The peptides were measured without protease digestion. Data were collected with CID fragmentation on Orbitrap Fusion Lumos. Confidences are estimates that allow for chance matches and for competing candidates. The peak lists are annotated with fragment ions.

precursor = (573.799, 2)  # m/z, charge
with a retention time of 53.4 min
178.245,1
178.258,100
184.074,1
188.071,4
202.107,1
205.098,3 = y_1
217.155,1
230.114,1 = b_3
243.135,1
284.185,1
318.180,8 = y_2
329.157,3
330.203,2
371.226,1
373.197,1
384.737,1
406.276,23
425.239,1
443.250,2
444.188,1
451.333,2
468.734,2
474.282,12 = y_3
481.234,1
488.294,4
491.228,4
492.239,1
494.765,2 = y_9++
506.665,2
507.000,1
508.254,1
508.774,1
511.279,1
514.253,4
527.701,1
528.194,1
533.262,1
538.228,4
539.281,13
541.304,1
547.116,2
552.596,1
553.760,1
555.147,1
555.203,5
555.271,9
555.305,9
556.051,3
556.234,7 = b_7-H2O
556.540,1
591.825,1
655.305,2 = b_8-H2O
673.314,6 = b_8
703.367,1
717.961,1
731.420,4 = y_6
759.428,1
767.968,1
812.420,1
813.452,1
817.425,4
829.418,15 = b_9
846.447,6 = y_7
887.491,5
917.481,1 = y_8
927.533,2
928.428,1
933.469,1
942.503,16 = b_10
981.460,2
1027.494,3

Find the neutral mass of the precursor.
1145.583 Da, from (m/z − 1.00728) × 2.

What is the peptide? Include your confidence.
SAAADSAVRLW 99%